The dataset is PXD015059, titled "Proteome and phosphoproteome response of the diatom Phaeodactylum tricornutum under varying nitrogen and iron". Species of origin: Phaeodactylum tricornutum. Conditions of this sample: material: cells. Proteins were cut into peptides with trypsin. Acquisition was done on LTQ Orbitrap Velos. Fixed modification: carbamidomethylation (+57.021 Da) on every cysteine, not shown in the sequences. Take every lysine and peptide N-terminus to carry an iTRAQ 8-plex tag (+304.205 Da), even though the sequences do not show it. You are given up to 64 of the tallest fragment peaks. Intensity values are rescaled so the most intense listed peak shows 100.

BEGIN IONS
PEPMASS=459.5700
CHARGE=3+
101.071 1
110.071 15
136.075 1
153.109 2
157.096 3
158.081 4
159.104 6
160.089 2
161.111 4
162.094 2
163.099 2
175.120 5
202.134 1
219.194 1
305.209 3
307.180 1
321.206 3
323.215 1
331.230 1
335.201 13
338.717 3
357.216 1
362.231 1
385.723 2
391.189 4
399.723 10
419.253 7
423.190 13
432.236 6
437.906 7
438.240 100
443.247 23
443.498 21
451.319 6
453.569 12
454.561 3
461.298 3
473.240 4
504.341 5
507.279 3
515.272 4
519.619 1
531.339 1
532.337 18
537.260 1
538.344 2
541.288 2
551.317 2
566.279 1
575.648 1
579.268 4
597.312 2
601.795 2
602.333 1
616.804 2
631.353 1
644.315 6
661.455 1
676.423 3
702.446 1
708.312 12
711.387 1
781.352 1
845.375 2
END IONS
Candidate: GGIHEM[Oxidation]WAR
How sure: almost certain
Modifications: oxidation on M6
Formula: C53[13C]7H93N18[15N]O16S
Precursor error: -6.7 ppm
Matched intensity: 65%
Bond coverage: 8 of 8
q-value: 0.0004
Order not fixed by the main ion series: none
Peak labels: 438.24 = p-64^3, 532.34 = b3, 110.07 = imm(H), 335.20 = b4^2, 423.19 = y6^2, 708.31 = y5, 453.57 = p-18^3, 399.72 = b5^2, 419.25 = b2, 644.32 = y5-64, 432.24 = y3, 175.12 = y1, 504.34 = a3, 515.27 = y4-64, 579.27 = y4, 391.19 = y6-64^2, 473.24 = b6^2, 305.21 = intact tag, 601.80 = b8^2, 845.38 = y6, 362.23 = b1, 566.28 = b7^2